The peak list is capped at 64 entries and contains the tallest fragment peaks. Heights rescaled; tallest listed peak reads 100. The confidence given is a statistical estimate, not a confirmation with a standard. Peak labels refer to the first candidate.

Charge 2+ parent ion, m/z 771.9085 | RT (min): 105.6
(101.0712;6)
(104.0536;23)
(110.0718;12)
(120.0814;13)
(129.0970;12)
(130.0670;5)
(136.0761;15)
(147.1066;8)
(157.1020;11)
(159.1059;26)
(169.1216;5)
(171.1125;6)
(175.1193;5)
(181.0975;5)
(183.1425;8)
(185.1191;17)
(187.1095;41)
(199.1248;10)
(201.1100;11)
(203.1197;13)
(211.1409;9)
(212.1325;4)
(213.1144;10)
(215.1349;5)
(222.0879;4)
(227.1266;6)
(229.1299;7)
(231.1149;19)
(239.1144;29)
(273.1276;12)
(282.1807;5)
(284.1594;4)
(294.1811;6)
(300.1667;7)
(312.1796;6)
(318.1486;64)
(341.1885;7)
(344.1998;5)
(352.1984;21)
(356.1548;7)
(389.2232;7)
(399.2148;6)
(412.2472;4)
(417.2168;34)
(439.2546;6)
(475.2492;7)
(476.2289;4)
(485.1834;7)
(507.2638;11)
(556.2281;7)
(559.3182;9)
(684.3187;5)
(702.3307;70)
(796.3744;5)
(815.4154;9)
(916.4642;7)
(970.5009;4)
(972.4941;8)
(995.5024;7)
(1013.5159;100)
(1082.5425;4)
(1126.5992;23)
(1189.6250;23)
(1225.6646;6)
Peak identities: 702.3307 -> y(6), 815.4154 -> y(7) +I, 916.4642 -> y(8) +T, 1013.5159 -> y(9) +P, 507.2638 -> y(9)^2, 1126.5992 -> y(10) +L, 1225.6646 -> y(11) +V, 187.1095 -> b(2) +SV, 318.1486 -> b(3) +M, 417.2168 -> b(4) +V, 684.3187 -> y(6)-H2O, 995.5024 -> y(9)-H2O, 389.2232 -> a(4), 203.1197 -> VM-CO internal, 231.1149 -> VM internal, 344.1998 -> MVL internal, 556.2281 -> PEEEA internal, 104.0536 -> immonium M
Possible peptides:
1. SVMVLPTIPEEEAK (confidence 99%)
Elemental formula: C68H115N15O23S
Theoretical neutral mass: 1541.8011 Da
Error: +0.9 ppm
Explained intensity: 52%
Source protein: Peroxiredoxin-6 (PRDX6, P30041)
Position in protein: 186-199
Protein's organism: Homo sapiens
Observed mass: 1541.802 Da
Cleavage: one end was not made by the enzyme

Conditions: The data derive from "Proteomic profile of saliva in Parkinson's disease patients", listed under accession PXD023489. Sampled organism(s): Homo sapiens. The sample: material: saliva. The proteins underwent trypsin digestion. Data acquired on Q Exactive.